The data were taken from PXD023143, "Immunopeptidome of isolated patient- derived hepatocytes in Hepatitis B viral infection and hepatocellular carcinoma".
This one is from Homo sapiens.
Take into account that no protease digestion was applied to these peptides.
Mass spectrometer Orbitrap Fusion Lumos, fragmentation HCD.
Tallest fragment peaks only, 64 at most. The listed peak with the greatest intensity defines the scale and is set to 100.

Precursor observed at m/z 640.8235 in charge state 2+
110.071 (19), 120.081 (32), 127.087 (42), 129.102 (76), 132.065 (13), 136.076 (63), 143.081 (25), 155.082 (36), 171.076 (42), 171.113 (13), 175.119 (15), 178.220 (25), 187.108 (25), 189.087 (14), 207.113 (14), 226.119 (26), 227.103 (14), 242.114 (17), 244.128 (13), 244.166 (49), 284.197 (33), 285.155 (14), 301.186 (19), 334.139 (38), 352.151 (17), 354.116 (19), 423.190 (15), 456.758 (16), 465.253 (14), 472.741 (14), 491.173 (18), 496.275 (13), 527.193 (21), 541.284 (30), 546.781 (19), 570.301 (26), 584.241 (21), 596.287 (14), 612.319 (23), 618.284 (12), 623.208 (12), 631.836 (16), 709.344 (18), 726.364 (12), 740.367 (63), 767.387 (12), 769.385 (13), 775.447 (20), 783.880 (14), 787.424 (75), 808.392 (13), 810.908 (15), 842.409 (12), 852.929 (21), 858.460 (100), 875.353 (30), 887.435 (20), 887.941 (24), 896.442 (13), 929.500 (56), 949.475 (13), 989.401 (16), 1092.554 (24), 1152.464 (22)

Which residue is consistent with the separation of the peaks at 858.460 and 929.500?
The gap equals 71.040 and corresponds to alanine (A), which has a residue mass of 71.037.

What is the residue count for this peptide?
Length: 11 residues.

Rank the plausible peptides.
* STYAAFVQTHR 0.99

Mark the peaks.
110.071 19 Imm-H
120.081 32 Imm-F
127.087 42 unknown
129.102 76 unknown
132.065 13 unknown
136.076 63 Imm-Y
143.081 25 unknown
155.082 36 unknown
171.076 42 b(2)-H2O
171.113 13 unknown
175.119 15 y(1)
178.220 25 unknown
187.108 25 unknown
189.087 14 b(2)
207.113 14 unknown
226.119 26 unknown
227.103 14 unknown
242.114 17 unknown
244.128 13 unknown
244.166 49 unknown
284.197 33 unknown
285.155 14 unknown
301.186 19 unknown
334.139 38 b(3)-H2O
352.151 17 b(3)
354.116 19 unknown
423.190 15 b(4)
456.758 16 unknown
465.253 14 y(8)++
472.741 14 unknown
491.173 18 unknown
496.275 13 unknown
527.193 21 unknown
541.284 30 y(4)
546.781 19 y(9)++
570.301 26 unknown
584.241 21 unknown
596.287 14 unknown
612.319 23 unknown
618.284 12 unknown
623.208 12 unknown
631.836 16 unknown
709.344 18 unknown
726.364 12 unknown
740.367 63 b(7)
767.387 12 unknown
769.385 13 unknown
775.447 20 unknown
783.880 14 unknown
787.424 75 y(6)
808.392 13 unknown
810.908 15 unknown
842.409 12 unknown
852.929 21 unknown
858.460 100 y(7)
875.353 30 unknown
887.435 20 unknown
887.941 24 unknown
896.442 13 unknown
929.500 56 y(8)
949.475 13 unknown
989.401 16 unknown
1092.554 24 y(9)
1152.464 22 unknown

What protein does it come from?
HLA class II histocompatibility antigen, DP alpha 1 chain (HLA-DPA1, P20036), residues 38 to 48.